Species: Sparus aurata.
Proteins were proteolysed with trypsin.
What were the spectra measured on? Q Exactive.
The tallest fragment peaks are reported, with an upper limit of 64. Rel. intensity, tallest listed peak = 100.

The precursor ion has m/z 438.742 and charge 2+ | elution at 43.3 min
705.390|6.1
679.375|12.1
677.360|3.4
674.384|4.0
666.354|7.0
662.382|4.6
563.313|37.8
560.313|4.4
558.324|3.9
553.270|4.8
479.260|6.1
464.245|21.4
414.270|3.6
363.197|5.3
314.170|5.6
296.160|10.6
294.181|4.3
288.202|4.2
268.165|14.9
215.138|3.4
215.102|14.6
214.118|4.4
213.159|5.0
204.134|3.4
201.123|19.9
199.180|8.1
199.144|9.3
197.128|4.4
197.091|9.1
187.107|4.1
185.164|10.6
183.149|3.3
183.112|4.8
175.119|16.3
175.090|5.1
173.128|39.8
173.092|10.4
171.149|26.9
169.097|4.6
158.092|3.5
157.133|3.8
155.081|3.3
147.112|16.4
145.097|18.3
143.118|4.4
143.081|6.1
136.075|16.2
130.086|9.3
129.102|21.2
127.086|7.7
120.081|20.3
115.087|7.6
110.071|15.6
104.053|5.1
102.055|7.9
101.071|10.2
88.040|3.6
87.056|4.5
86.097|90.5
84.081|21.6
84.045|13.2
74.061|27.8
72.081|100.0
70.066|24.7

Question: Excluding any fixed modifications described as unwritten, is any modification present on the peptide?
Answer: Yes, record acetylation on the N-terminus.

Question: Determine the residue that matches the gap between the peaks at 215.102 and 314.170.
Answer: The residue mass of valine (V) is 99.068, which matches the gap of 99.068.

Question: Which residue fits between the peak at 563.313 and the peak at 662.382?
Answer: The difference is 99.069, which corresponds to valine (V), residue mass 99.068.

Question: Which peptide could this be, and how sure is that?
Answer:
1. [Acetyl]-ATVVTSTR (99%)

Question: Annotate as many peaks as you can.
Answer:
72.081 → imm. V
74.061 → imm. T
158.092 → y1-NH3
175.119 → y1
187.107 → a2
197.091 → b2-H2O
215.102 → b2
296.160 → b3-H2O
314.170 → b3
363.197 → y3
464.245 → y4
563.313 → y5
662.382 → y6

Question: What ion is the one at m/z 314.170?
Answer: m/z 314.170 is assigned as b3, that is, the first 3 residues (ATV), charge 1+.